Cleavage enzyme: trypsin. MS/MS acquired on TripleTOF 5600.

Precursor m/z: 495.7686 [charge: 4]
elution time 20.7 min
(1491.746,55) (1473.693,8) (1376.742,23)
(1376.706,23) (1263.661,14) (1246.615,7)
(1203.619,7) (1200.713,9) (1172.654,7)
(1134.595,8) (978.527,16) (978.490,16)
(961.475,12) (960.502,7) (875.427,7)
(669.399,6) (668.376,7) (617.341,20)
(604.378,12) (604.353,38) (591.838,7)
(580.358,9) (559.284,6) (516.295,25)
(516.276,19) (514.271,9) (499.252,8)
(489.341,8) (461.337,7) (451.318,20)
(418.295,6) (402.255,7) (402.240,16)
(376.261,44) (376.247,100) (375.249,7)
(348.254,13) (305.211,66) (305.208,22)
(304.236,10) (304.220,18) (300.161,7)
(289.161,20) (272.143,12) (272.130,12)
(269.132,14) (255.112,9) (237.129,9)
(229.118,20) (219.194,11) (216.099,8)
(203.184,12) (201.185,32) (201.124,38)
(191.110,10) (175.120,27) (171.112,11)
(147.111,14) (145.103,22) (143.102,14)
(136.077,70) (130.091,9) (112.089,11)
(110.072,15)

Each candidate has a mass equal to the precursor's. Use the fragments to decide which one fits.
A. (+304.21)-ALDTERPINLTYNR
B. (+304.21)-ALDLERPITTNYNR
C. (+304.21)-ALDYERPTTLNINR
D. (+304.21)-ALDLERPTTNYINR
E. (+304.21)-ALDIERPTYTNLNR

E
Looking at matched b and y ions, we get 8 for A, 10 for B, 9 for C, 12 for D and 14 for E.

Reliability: firm, 99%
Interpreted peaks: 136.077: immonium Y, 175.120: y1, 201.124: LD-CO internal, 216.099: TN internal, 229.118: LD internal, 272.130: y2-NH3, 289.161: y2, 300.161: y5-H2O 2+, 305.211: tag ion, 348.254: a1, 376.247: b1, 402.240: y3, 461.337: a2, 489.341: b2, 516.295: y4, 559.284: y9-NH3 2+, 591.838: b8-H2O 2+, 604.353: b3, 617.341: y5, 960.502: y8-H2O, 961.475: y8-NH3, 978.490: y8, 1134.595: y9, 1200.713: b8, 1246.615: y10-NH3, 1263.661: y10, 1376.742: y11, 1491.746: y12